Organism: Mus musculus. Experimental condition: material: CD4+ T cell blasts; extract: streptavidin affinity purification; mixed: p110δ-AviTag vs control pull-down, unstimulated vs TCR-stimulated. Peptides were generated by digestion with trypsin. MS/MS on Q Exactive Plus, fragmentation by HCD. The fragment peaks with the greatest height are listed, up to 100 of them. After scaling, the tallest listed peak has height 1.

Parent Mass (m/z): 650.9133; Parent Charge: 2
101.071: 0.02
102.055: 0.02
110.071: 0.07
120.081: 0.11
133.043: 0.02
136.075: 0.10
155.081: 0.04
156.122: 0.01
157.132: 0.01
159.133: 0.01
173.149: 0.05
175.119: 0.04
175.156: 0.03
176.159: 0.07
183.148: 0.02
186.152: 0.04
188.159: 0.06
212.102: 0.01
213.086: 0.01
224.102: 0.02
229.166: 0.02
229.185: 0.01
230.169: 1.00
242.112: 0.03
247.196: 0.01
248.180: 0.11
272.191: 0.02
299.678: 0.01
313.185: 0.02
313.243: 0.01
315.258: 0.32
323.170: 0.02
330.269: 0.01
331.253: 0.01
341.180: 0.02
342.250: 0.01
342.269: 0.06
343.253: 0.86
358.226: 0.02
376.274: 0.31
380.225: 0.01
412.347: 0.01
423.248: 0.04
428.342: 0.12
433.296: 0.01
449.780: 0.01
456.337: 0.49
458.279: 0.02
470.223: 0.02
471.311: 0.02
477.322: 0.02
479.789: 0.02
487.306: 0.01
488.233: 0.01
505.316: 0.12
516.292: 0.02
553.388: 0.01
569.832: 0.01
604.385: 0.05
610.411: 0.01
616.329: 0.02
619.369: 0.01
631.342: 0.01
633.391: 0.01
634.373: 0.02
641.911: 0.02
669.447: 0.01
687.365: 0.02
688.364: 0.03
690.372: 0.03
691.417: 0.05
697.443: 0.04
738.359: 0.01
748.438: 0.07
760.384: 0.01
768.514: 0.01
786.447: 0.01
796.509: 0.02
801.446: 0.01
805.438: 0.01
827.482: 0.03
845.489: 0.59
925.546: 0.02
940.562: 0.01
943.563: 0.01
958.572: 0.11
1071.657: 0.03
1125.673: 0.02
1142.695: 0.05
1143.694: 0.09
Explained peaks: imm(E) 102.055 | int. PG 155.081 | int. PGS-H2O 224.102 | cleaved tag 230.169 | int. PGS 242.112 | a1 315.258 | int. PGSV 341.180 | b1 343.253 | y1 376.274 | y6^2 423.248 | a2 428.342 | b2 456.337 | int. PGSVE 470.223 | y7^2 479.789 | y2-H2O 487.306 | y2 505.316 | b3 553.388 | y3 604.385 | b4 610.411 | prec-H2O^2 641.911 | a5 669.447 | y4 691.417 | b5 697.443 | y5 748.438 | a6 768.514 | b6 796.509 | y6-H2O 827.482 | y6 845.489 | b7 925.546 | y7-H2O 940.562 | y7 958.572
Proposed peptide: (tmt)-LLPGSVEK(tmt) (0.99)
PTMs: a TMT 6/10/11-plex tag on the N-terminus and a TMT 6/10/11-plex tag on K8; Formula: C54[13C]8H107N11[15N]2O16; Monoisotopic mass: 1299.8168 Da; Mass error: -3.6 ppm; Matched intensity: 74%; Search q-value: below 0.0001; Species: Mus musculus; Measured neutral mass: 1299.812 Da